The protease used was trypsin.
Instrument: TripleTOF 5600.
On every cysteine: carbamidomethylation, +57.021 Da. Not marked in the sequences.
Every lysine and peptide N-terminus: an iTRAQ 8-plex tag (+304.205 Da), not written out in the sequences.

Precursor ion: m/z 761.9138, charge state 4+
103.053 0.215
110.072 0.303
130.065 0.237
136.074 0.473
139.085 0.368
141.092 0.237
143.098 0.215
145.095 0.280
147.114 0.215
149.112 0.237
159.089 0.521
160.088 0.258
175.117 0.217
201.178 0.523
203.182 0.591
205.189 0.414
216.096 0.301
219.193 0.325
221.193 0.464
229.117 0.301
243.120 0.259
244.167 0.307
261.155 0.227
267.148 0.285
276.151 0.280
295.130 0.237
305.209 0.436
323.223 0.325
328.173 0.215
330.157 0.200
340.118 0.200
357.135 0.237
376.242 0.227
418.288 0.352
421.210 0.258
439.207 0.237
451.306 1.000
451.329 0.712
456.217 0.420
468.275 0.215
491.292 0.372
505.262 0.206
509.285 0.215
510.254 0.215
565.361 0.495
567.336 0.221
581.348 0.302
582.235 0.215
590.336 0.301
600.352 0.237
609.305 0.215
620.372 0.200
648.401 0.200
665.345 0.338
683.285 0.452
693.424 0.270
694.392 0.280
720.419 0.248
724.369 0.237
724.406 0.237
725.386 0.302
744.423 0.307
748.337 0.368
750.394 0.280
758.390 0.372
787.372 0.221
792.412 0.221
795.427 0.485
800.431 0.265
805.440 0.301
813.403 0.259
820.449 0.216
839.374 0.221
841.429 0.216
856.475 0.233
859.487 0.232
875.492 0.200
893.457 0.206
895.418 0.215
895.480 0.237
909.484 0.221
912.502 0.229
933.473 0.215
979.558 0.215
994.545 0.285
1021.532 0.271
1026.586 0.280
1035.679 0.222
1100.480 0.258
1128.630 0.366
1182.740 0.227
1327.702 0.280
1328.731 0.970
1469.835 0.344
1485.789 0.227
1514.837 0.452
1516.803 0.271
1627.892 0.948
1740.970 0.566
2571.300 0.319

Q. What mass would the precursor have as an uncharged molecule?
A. 3043.626 Da. Working: subtract the proton mass 1.00728 from the m/z, then multiply by 4.

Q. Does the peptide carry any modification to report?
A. None to report.

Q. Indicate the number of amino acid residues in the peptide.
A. It has 17 residues.

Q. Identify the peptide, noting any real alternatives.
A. {"KEDFAEWLLFFTNTENK": "99%"}

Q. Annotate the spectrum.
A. y2 (565.361) | y3 (694.392) | y5 (909.484) | b3++ (491.292) | b4 (1128.630) | b5++ (600.352) | b6 (1328.731) | b7 (1514.837) | b8 (1627.892) | b9 (1740.970) | b8-H2O++ (805.440) | W immonium (159.089)

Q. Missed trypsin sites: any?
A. Cleavage did not occur after K1; the total is 1.

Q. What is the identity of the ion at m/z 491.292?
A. m/z 491.292: b3++, the first 3 residues (KED), charge 2+.

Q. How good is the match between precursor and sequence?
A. The calculated m/z comes out at 761.9179, for an error of -5.3 ppm.